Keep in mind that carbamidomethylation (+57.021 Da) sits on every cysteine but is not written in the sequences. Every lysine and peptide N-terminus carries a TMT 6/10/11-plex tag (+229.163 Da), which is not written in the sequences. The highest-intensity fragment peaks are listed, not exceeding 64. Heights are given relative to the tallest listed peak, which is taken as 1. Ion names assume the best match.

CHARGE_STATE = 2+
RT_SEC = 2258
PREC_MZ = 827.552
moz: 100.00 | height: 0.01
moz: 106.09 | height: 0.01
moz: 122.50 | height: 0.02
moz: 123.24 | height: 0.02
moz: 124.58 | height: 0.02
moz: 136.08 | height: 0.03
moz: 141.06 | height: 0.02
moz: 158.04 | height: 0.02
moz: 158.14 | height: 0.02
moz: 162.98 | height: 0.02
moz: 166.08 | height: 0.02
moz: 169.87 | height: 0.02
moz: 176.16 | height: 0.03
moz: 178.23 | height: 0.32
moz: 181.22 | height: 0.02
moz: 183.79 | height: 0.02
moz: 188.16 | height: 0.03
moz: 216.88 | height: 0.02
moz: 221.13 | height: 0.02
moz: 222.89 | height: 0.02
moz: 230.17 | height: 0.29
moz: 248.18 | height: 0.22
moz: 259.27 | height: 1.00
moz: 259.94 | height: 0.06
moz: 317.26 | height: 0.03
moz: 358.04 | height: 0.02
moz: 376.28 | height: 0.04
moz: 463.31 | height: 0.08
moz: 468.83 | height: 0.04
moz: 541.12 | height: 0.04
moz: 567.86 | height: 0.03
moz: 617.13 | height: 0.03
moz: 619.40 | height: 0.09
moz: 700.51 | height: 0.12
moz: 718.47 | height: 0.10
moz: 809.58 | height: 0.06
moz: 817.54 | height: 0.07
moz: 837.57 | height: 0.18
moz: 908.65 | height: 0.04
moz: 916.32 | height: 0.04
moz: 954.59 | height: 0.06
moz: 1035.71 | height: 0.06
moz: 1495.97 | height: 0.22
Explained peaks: y1+ (376.28), y2+ (463.31), y4+ (619.40), y5+ (718.47), y6+ (817.54), y7+ (954.59), b2+ (700.51), b3+ (837.57), b4++ (468.83), b5+ (1035.71), a3+ (809.58), whole tag (230.17)
Best hit: IKHVVGVSK
ID confidence: almost certain
Formula: C68[13C]12H139N16[15N]3O17
Theoretical neutral mass: 1653.0910 Da
Share of listed intensity explained: 33%
Backbone bonds with an ion: 6 of 8
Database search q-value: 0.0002
Precursor neutral mass: 1653.089 Da

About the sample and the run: The sample derives from Bacillus subtilis PY79. Experimental condition: strain: PY79; material: mature spores; extract: high pH reversed-phase peptide fraction; fraction: 8. Cleavage enzyme: trypsin. Which instrument? Orbitrap Fusion.